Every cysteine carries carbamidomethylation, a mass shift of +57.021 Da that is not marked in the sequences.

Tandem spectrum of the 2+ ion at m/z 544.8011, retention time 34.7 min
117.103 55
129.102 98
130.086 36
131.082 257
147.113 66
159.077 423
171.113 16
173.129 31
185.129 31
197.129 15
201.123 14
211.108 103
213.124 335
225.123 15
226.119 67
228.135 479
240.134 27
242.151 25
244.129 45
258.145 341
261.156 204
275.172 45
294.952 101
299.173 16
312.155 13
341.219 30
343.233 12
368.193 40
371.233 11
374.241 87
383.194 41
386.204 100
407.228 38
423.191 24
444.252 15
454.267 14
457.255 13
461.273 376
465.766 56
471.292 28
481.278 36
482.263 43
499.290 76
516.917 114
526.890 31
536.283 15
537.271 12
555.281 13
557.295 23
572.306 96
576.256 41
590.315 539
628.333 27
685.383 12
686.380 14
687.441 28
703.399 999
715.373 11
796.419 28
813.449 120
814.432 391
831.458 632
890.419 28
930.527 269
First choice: SAVQLESLNK - 99%
Precursor error: +0.3 ppm
Explained intensity: 83%
Source protein: Protein cereblon (CRBN, Q96SW2)
Residues: 195-204
Organism: Homo sapiens
Observed mass: 1087.588 Da
Identified fragments: y1 147.113, y2 261.156, y3 374.241, y4 461.273, y5 590.315, y6 703.399, y7 831.458, y8 930.527, y8^2 465.766, b2 159.077, b3 258.145, b4 386.204, b5 499.290, b6 628.333, y1-18 129.102, y1-17 130.086, y2-17 244.129, y5-18 572.306, y6-18 685.383, y7-18 813.449, y7-17 814.432, y7-18^2 407.228, y8-17^2 457.255, b3-18 240.134, b4-18 368.193, b5-18 481.278, b5-17 482.263, a2 131.082, a5 471.292, prec-17^2 536.283, int AV 171.113, int SL-28 173.129, int SL 201.123, int VQ 228.135, int QL 242.151, int AVQ 299.173, int VQL 341.219

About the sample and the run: Species of origin: Homo sapiens. Fragmentation | HCD.